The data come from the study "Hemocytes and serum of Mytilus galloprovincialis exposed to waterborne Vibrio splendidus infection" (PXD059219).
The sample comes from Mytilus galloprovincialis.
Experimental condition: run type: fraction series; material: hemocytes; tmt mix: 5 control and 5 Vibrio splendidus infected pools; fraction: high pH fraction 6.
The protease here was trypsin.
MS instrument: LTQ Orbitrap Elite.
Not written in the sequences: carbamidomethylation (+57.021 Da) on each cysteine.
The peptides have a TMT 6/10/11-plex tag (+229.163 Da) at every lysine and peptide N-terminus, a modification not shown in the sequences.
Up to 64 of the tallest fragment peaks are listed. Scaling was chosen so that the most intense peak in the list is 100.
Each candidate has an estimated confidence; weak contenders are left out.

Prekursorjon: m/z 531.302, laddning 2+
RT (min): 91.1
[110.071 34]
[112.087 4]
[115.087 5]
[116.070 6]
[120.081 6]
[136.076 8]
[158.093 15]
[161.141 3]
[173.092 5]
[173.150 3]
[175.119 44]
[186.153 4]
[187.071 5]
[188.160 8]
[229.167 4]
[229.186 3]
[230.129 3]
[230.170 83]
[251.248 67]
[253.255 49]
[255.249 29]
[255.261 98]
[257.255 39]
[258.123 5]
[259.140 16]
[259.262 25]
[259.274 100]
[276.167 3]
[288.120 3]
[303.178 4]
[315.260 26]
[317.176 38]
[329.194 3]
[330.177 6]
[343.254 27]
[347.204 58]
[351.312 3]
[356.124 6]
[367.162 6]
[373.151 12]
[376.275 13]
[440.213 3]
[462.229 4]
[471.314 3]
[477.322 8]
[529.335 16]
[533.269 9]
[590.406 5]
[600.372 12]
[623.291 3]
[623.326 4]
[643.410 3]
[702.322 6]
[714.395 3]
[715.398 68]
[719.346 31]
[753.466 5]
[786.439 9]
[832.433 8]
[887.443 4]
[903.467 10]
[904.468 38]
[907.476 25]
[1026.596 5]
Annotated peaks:
- 112.087: R-NH3 immonium
- 158.093: y1-NH3
- 175.119: y1
- 230.170: tag ion
- 259.140: y2-NH3
- 276.167: y2
- 288.120: int(DAT)
- 315.260: a1
- 329.194: y3-H2O
- 330.177: y3-NH3
- 343.254: b1
- 347.204: y3
- 373.151: int(WAD)
- 462.229: y4
- 529.335: b2
- 533.269: y5
- 600.372: b3
- 702.322: y6-NH3
- 715.398: b4
- 719.346: y6
- 786.439: b5
Leading candidate: IWADATR [99%]
Formula: C45[13C]4H77N12[15N]O13; Monoisotopic mass: 1060.5868 Da; Taxon: Mytilus galloprovincialis